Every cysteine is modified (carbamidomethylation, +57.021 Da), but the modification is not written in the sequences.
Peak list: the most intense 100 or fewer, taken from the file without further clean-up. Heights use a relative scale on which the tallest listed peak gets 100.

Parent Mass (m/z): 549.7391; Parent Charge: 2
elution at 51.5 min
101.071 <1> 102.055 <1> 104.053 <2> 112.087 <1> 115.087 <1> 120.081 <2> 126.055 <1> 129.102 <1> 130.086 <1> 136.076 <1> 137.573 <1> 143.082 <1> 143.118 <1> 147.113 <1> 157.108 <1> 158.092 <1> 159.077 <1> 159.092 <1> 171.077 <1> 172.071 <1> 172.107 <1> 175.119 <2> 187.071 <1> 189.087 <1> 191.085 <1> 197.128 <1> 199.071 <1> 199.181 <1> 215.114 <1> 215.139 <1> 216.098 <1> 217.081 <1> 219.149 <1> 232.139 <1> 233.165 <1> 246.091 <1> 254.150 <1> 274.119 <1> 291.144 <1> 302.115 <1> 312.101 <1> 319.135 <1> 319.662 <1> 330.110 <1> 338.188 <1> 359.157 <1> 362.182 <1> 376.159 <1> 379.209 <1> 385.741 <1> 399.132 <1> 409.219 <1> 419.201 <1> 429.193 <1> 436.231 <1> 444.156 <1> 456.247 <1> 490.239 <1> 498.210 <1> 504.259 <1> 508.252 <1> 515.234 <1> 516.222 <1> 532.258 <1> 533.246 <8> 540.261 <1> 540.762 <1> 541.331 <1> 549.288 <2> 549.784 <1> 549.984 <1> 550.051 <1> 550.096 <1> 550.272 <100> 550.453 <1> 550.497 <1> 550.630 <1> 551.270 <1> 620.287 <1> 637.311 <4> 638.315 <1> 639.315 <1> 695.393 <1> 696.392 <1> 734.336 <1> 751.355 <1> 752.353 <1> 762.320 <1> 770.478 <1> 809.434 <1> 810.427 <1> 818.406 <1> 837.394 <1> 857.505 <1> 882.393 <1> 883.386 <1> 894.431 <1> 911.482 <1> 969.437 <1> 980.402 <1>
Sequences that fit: {"ESMNPMAYR": "firm"}
PTMs: none
Mass error: +0.2 ppm
Matched intensity: 11%
Cleavages seen: 7 of 8
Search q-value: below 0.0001
Protein match: Xylose isomerase (xylA, A0A139KN72)
Residues: 19-27
Observed mass: 1097.464 Da
Order not shown by the fragments: A7-Y8
Peaks accounted for:
637.311	y5
175.119	y1
104.053	Imm-M
751.355	y6
638.315	y5 isotope
158.092	y1-NH3
409.219	y3
540.261	y4
882.393	y7
199.071	b2-H2O
102.055	a1
330.110	b3-H2O
112.087	Imm-R-NH3
217.081	b2
189.087	a2
752.353	y6 isotope
136.076	Imm-Y
157.108	y1-H2O
444.156	b4-H2O
734.336	y6-NH3
969.437	y8
620.287	y5-NH3
639.315	y5 2nd isotope

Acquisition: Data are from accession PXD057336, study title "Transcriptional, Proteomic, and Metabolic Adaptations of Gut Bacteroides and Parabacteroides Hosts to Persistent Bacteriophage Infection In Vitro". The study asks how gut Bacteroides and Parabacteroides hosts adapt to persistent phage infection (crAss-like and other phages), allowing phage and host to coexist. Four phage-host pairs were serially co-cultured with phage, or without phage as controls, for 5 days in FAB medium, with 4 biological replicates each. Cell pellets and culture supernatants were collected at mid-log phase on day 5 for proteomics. Digestion protease: trypsin. Which instrument and fragmentation? Orbitrap Exploris 480 and HCD.